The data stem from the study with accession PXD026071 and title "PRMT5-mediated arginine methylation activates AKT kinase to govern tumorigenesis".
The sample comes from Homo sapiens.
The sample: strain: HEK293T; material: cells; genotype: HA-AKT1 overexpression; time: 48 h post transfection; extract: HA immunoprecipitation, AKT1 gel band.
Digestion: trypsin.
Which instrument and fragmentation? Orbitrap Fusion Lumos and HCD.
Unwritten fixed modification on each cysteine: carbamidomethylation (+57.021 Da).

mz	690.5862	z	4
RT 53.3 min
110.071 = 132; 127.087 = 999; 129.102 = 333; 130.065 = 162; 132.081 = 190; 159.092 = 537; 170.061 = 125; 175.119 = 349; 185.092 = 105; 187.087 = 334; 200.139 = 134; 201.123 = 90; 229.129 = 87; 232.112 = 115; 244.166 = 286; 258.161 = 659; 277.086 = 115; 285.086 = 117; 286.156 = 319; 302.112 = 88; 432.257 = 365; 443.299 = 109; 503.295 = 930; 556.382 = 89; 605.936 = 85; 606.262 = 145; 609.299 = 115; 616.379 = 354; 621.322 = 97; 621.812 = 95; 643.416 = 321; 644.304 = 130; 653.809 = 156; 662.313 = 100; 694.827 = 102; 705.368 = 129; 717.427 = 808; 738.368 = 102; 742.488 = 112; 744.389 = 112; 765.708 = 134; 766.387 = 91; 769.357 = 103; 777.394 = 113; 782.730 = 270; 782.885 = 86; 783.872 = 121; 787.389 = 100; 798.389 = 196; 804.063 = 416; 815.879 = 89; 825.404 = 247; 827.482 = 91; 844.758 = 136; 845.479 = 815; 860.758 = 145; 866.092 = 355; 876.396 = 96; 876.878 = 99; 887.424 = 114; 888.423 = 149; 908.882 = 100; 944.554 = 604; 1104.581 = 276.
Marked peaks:
  503.295 y5
  845.479 y8
  717.427 y7
  258.161 a2
  944.554 y9
  159.092 imm W
  432.257 y4
  616.379 y6
  175.119 y1
  286.156 b2
  1104.581 y10
  825.404 y21 3+
  200.139 int AK
  110.071 imm H
  277.086 int EM(ox)
  887.424 y22 3+
  621.322 y11 2+
  621.812 b10 2+
  827.482 y8-H2O
  302.112 int WD
  229.129 y2-NH3
  605.936 b14 3+
Match: VWDM(ox)TTHRAKEM(ox)HCVQTIASVAR - 98%
PTMs: oxidation on M4 and oxidation on M12; Theoretical neutral mass: 2758.3102 Da; Error: +2.0 ppm; Cleavages seen: 12 of 22; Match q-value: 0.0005; Organism: Homo sapiens